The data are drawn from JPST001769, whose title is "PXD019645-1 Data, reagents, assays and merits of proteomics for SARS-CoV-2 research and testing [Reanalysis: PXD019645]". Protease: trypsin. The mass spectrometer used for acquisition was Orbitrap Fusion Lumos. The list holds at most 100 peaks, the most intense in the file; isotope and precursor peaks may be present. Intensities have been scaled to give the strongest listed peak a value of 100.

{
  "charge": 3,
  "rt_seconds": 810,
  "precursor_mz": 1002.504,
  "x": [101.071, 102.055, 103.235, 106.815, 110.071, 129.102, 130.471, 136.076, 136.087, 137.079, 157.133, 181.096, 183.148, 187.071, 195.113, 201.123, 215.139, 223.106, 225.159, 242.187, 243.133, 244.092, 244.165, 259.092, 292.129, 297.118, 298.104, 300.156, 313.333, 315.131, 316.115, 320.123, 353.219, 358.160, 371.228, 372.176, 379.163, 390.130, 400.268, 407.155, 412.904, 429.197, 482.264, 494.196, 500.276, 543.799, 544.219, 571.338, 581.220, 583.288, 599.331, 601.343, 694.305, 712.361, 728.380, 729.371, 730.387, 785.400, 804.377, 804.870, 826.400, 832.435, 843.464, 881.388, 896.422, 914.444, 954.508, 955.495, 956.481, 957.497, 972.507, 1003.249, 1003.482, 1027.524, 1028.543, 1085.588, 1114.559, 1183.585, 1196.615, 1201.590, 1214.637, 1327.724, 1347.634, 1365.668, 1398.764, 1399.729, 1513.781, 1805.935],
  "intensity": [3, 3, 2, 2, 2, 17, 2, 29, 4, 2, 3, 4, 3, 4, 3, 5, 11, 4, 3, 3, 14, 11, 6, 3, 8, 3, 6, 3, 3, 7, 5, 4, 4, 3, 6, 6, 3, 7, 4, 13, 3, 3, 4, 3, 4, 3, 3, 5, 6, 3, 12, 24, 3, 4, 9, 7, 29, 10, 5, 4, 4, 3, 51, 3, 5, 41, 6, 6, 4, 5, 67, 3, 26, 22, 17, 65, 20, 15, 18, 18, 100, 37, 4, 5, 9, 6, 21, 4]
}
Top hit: KLEEVEGEISSYQDAIEIELENSRPK 99%
Modifications: none
Calculated monoisotopic mass: 3004.4877 Da
Share of listed intensity explained: 83%
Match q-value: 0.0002
Residues the ladder does not order: K1-L2, Y12-Q13, N22-S23, P25-K26
Matched peaks:
mz,ion
244.165,y2
400.268,y3
601.343,y5
730.387,y6
843.464,y7
972.507,y8
1085.588,y9
1214.637,y10
1327.724,y11
1398.764,y12
1513.781,y13
242.187,b2
371.228,b3
500.276,b4
599.331,b5
728.380,b6
785.400,b7
914.444,b8
1027.524,b9
1114.559,b10
1201.590,b11
804.377,b14^2
896.422,b16^2
129.102,y1-H2O
712.361,y6-H2O
954.508,y8-H2O
955.495,y8-NH3
1196.615,y10-H2O
225.159,b2-NH3
353.219,b3-H2O
482.264,b4-H2O
1183.585,b11-H2O
1347.634,b12-NH3
187.071,int EG
201.123,int IS
215.139,int LE-CO
243.133,int LE
244.092,int QD
259.092,int EE
292.129,int YQ
298.104,int EGE-H2O
300.156,int GEI
315.131,int QDA
316.115,int EGE
358.160,int EEV
372.176,int LEE
379.163,int SYQ
407.155,int YQD
429.197,int EGEI
101.071,imm. Q
102.055,imm. E
136.076,imm. Y
137.079,imm. Y M+1